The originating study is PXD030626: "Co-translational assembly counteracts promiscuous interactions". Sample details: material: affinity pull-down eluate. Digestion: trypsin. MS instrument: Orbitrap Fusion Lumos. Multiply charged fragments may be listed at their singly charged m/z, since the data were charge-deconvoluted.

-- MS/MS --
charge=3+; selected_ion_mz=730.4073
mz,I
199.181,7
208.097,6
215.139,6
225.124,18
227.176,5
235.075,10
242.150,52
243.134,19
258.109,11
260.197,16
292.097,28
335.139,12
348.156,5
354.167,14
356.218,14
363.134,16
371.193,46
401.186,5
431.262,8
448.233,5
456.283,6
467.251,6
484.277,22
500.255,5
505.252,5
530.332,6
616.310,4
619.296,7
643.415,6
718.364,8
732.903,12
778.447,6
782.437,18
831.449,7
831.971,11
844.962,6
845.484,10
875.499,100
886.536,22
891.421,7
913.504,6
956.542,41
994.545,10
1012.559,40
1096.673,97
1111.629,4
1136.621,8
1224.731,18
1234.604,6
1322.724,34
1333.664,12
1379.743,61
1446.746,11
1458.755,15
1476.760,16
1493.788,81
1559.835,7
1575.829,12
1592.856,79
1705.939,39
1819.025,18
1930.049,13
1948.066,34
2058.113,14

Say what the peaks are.
260.197 y2 +LK, 778.447 y7, 875.499 y8 +P, 1012.559 y9 +H, 1111.629 y10 +V, 1322.724 y12 +PN, 1379.743 y13 +G, 1493.788 y14 +N, 1592.856 y15 +V, 1705.939 y16 +I, 1819.025 y17 +L, 1948.066 y18 +E, 242.150 b2 +LQ, 371.193 b3 +E, 484.277 b4 +L, 1476.760 y14-NH3, 1575.829 y15-NH3, 844.962 y16-NH3^2, 2058.113 y19-H2O, 225.124 b2-NH3, 354.167 b3-NH3, 467.251 b4-NH3, 456.283 a4, 199.181 internal LI-CO, 215.139 internal EL-CO, 227.176 internal LI, 243.134 internal EL, 258.109 internal QE, 356.218 internal ELI, 448.233 internal PNVH, 616.310 internal PGANYL

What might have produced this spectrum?
- LQELIVNGPNVHPGANYLLK | 0.99

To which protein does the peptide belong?
DNA-directed RNA polymerase III subunit RPC1 (RPO31, P04051), residues 416 to 435.

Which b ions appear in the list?
b2, b3 and b4.

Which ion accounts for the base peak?
The peak at m/z 875.499 is the ion y8, which here means the last 8 residues (PGANYLLK), charge 1+.

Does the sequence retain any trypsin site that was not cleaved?
No missed cleavages.